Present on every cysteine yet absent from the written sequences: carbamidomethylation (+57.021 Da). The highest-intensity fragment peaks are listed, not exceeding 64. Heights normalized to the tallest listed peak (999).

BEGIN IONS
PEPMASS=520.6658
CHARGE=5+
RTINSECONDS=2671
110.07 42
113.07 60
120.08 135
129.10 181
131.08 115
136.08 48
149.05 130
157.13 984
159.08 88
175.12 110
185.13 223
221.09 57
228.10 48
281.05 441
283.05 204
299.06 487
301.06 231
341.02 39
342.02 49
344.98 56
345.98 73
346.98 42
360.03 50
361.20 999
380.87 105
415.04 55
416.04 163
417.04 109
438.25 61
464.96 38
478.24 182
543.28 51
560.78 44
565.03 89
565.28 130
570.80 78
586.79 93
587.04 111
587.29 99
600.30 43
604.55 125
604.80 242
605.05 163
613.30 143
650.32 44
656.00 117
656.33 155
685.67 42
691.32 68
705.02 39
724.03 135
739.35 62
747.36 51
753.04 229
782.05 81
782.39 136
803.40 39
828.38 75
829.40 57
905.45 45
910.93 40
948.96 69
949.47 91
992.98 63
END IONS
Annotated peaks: y2 (361.20) | a2 (157.13) | y18 3+ (753.04) | b2 (185.13) | y11 3+ (478.24) | y14 3+ (613.30) | y19 3+ M+1 (782.39) | y17 3+ (724.03) | F immonium (120.08) | internal AS-CO (131.08) | y1 (175.12) | y9 3+ (380.87) | internal AS (159.08) | y19 3+ (782.05) | y9 2+ (570.80) | y7 (828.38) | y6 (691.32) | y13-NH3 2+ (829.40) | Y immonium (136.08) | H immonium (110.07) | y14-NH3 2+ (910.93) | y16 3+ (705.02)
Peptide matches: {"ALASSGFKYLEYERRHGSGEWR": "firm, 99%"}
Mods: none; Elemental formula: C116H171N35O34; Theoretical neutral mass: 2598.2728 Da; Precursor error: +7.6 ppm; Backbone bonds with an ion: 12 of 21; From protein: Interferon regulatory factor 2-binding protein 1 (IRF2BP1, Q8IU81); Organism: Homo sapiens; Observed mass: 2598.293 Da

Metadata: Sample: Homo sapiens. Enzymatic digestion was performed using trypsin. Ion dissociation was performed by HCD.